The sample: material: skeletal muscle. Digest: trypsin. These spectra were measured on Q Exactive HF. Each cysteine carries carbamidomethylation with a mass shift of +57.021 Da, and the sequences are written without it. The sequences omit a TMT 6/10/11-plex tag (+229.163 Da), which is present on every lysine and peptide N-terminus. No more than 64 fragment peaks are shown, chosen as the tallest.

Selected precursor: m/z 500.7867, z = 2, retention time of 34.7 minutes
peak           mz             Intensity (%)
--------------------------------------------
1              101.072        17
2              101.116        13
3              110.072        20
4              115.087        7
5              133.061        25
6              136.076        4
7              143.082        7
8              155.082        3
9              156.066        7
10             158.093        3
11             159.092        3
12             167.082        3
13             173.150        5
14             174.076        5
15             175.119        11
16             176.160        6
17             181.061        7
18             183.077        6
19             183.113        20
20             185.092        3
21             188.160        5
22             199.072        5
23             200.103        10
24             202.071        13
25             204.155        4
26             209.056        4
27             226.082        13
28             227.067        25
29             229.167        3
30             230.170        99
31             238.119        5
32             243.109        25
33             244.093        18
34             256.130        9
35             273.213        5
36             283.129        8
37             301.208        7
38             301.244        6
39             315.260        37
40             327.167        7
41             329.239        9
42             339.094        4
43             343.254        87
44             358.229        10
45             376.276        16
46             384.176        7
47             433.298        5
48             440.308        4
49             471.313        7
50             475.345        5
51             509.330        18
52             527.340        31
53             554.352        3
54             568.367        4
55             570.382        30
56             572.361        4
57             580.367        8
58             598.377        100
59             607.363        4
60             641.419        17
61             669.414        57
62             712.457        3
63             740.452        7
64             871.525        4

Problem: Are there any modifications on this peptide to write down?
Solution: None.

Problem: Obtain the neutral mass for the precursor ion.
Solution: 999.559 Da, the result of (m/z minus 1.00728) times 2.

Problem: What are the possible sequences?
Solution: LPSAAAQN - confident, 99%

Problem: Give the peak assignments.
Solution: 101.072 = imm Q; 115.087 = int AA-CO; 133.061 = y1; 143.082 = int AA; 167.082 = int PS-H2O; 185.092 = int PS; 200.103 = int AQ; 230.170 = intact tag; 238.119 = int PSA-H2O; 243.109 = y2-H2O; 244.093 = y2-NH3; 256.130 = int PSA; 315.260 = a1; 327.167 = int PSAA; 343.254 = b1; 440.308 = b2; 509.330 = b3-H2O; 527.340 = b3; 570.382 = a4; 580.367 = b4-H2O; 598.377 = b4; 641.419 = a5; 669.414 = b5; 712.457 = a6; 740.452 = b6

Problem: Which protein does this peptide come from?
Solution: Large ribosomal subunit protein uL2m (Mrpl2, Q9D773), residues 299 to 306.